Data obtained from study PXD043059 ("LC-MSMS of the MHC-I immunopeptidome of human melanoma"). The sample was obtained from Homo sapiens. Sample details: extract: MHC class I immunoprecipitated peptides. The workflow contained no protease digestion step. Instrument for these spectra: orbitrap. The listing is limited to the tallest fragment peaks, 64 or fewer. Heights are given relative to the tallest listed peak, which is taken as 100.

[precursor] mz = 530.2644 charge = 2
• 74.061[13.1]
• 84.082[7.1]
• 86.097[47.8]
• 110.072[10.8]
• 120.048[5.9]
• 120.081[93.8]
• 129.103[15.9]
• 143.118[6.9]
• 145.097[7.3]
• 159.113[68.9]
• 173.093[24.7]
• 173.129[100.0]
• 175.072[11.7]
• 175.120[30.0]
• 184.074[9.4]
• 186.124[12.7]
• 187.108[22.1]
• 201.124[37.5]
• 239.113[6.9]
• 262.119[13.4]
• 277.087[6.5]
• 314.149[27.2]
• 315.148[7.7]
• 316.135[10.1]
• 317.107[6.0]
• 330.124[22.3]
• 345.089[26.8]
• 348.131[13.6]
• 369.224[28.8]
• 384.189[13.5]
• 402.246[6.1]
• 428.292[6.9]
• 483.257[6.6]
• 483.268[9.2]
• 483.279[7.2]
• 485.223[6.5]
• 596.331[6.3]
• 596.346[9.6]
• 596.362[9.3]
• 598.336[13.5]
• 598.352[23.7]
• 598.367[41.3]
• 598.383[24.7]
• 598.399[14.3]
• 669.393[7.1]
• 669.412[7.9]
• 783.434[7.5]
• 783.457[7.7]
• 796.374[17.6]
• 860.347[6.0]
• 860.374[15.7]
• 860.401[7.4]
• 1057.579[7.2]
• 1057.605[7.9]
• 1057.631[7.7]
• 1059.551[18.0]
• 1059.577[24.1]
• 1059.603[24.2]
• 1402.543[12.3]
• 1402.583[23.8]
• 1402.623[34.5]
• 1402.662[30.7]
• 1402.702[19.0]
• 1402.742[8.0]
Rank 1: DSNFLNPPR
Est. probability: 99%
PTMs: none | Elemental formula: C46H70N14O15 | Calculated monoisotopic mass: 1058.5145 Da | Bond coverage: 5 of 8 | Protein: Isthmin-1 (ISM1, B1AKI9) | Protein's organism: Homo sapiens | Observed mass: 1058.514 Da | Residues whose order the peaks leave open: D1-N3
Fragment ions: {"175.12": "y1+", "369.22": "y3+", "483.27": "y4+", "596.35": "y5+", "317.11": "b3+", "175.07": "a2+", "86.10": "Imm-L/I", "120.08": "Imm-F"}